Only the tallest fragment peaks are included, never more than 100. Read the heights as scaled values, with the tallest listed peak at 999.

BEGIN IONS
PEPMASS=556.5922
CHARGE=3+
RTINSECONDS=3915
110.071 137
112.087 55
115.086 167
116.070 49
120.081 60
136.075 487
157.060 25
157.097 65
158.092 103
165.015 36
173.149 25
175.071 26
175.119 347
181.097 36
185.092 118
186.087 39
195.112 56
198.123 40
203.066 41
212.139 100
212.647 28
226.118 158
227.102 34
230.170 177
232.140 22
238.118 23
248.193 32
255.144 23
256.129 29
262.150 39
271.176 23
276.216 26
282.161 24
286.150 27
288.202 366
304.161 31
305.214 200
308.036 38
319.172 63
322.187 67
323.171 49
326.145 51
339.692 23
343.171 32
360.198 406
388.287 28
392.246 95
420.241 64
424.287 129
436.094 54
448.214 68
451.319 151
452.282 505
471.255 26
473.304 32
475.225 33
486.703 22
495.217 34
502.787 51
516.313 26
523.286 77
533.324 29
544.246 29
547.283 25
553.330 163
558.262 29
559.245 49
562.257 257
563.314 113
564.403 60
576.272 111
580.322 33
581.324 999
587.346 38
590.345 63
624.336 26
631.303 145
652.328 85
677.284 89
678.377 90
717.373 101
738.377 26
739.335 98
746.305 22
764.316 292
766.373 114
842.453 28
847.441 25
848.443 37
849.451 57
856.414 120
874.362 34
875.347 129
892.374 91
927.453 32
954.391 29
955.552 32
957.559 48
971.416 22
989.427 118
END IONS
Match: [TMTpro]-SMENYYQESGR, very strong
Modifications: a TMTpro tag on the N-terminus
Error: -2.0 ppm
Explained intensity: 22%
Backbone bonds with an ion: 10 of 10
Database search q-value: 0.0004
Protein's organism: Homo sapiens
Precursor neutral mass: 1666.755 Da
Peak labels:
112.087 → imm(R-NH3)
136.075 → imm(Y)
158.092 → y1-NH3
175.119 → y1
232.140 → y2
305.214 → cleaved tag
319.172 → y3
392.246 → b1
448.214 → y4
523.286 → b2
558.262 → y5-H2O
559.245 → y5-NH3
576.272 → y5
624.336 → a3
652.328 → b3
738.377 → a4
739.335 → y6
766.373 → b4
Another precursor seems to contribute: [TMTpro]-FEPPQSDSDGQR, charge 3, m/z 556.27; its peaks: y3 360.198, y4 475.225, y5 562.257, b2 581.324, y6 677.284, b3 678.377, y7 764.316, y8 892.374, y9 989.427

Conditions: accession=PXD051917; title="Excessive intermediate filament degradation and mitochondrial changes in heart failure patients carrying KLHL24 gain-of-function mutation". The sample derives from Homo sapiens. Protease for the digest: trypsin. Instrument: Orbitrap Exploris 480 (fragmentation by HCD).